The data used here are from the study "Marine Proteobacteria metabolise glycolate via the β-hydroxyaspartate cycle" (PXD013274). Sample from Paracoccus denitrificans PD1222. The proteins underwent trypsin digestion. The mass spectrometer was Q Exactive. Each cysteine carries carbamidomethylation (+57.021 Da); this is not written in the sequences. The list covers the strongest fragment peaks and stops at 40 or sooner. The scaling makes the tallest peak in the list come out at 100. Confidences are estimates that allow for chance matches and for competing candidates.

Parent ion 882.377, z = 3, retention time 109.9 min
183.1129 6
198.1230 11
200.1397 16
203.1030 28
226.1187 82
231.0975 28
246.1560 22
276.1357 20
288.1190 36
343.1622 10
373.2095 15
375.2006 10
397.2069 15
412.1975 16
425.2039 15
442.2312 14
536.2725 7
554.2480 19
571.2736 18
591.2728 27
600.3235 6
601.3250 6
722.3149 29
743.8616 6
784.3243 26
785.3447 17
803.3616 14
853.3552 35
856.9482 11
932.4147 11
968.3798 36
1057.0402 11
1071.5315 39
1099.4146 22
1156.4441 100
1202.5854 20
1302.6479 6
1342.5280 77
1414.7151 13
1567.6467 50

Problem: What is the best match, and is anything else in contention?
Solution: {"QVDVEMTFQPQWGMDMMSEEAR": 0.99}

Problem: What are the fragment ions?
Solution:
internal QP-CO: 198.12
a2: 200.14
internal QP: 226.12
y2: 246.16
internal FQ: 276.14
b3: 343.16
y3: 375.20
internal PQW: 412.20
b4-NH3: 425.20
b4: 442.23
b5-NH3: 554.25
b5: 571.27
y5: 591.27
y6: 722.31
y13²⁺: 784.32
b7-H2O: 785.34
b7: 803.36
y7: 853.36
b8-H2O: 932.41
y8: 968.38
y9: 1099.41
y10: 1156.44
y11: 1342.53
y13: 1567.65